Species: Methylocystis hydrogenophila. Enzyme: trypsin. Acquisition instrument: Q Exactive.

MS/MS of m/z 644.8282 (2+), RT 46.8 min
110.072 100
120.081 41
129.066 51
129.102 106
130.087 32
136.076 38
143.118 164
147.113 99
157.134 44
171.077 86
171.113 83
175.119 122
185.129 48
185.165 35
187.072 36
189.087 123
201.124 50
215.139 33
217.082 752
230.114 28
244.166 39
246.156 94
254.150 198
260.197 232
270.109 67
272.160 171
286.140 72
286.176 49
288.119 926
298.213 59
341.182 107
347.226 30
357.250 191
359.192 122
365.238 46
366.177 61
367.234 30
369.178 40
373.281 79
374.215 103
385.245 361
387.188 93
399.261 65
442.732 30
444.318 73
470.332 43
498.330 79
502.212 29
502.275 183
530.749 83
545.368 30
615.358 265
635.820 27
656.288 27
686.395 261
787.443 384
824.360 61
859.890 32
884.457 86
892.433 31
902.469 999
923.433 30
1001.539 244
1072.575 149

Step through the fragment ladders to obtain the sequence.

With a charge of 2+, the precursor at m/z 644.8282 amounts to 1287.642 Da as a neutral molecule.

y series, reading in from the C-terminus, initial value water plus a proton (19.018):
y1 175.119: +156.101 = R
y2 246.156: +71.037 = A
y3 374.215: +128.059 = Q
y4 502.275: +128.060 = Q
y5 615.358: +113.083 = L/I
y6 686.395: +71.037 = A
y7 787.443: +101.048 = T
y8 902.469: +115.026 = D
y9 1001.539: +99.070 = V
y10 1072.575: +71.036 = A
Delta (MH+ - last y): 216.07 = a gap that could be D + T, or E + S

The b series is read from the N-terminus and starts from a proton (1.007):
b2 217.082: +216.075 = a gap that could be D + T, or E + S
b3 288.119: +71.037 = A
b4 387.188: +99.069 = V
b5 502.212: +115.024 = D

These steps get as far as [216.075 Da]AVDTALQQAR, leaving the gaps open. L stands for leucine or isoleucine, which have the same mass.

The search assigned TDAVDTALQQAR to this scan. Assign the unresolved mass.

216.075 = TD (calculated 216.075)
Whole peptide: calculated 1287.642 Da, measured 1287.642.

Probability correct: 99%
Fragment assignments: 175.119 (y1) | 246.156 (y2) | 374.215 (y3) | 502.275 (y4) | 615.358 (y5) | 686.395 (y6) | 787.443 (y7) | 902.469 (y8) | 1001.539 (y9) | 1072.575 (y10) | 217.082 (b2) | 288.119 (b3) | 387.188 (b4) | 502.212 (b5) | 884.457 (y8-H2O) | 442.732 (y8-H2O++) | 270.109 (b3-H2O) | 369.178 (b4-H2O) | 656.288 (b7-H2O) | 189.087 (a2) | 359.192 (a4) | 635.820 (p-H2O++) | 143.118 (int AV-CO) | 157.134 (int AL-CO) | 171.113 (int AV) | 185.129 (int AL) | 187.072 (int DA) | 286.140 (int DAV) | 286.176 (int TAL)